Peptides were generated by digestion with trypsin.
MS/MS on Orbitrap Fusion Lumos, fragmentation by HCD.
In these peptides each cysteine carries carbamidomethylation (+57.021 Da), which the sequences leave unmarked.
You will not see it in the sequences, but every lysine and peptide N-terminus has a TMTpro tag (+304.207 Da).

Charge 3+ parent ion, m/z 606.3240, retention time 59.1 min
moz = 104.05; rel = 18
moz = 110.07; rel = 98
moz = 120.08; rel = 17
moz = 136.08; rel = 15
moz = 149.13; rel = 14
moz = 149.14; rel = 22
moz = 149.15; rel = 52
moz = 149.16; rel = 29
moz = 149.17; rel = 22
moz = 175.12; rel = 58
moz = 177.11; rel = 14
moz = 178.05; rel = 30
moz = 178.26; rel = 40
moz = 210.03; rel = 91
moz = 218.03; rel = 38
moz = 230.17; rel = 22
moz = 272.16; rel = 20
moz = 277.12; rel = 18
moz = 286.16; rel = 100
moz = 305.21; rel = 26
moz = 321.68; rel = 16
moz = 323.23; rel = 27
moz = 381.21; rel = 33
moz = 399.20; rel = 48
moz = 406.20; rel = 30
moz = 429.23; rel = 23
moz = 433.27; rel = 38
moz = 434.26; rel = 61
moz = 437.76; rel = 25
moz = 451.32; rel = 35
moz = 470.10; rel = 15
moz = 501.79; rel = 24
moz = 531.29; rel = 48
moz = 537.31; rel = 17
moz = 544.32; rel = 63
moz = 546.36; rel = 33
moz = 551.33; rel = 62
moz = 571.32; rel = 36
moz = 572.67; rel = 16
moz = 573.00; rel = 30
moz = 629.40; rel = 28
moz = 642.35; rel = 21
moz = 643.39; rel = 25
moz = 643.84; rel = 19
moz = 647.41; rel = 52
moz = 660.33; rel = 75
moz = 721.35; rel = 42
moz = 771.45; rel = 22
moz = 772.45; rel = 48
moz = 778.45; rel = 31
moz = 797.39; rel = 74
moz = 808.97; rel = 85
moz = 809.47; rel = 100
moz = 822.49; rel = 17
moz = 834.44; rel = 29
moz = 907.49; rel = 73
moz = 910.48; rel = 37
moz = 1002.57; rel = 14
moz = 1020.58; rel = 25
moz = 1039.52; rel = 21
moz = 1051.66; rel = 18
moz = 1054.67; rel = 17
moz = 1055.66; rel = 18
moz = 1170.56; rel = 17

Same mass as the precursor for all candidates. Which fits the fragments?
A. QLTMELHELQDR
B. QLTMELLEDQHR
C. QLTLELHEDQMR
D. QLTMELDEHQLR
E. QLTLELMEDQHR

The answer is A.

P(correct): 99%
Assigned peaks: Imm-H (110.07) | y5 (660.33) | y6 (797.39) | b5 (907.49) | y1 (175.12) | b3 (647.41) | y4 (531.29) | y6^2 (399.20) | b1 (433.27) | y7 (910.48) | b2 (546.36) | b4 (778.45) | b3-18 (629.40) | intact tag (305.21) | b6 (1020.58) | y8 (1039.52) | b8^2 (643.84) | Imm-M (104.05) | y9 (1170.56) | b6-18 (1002.57)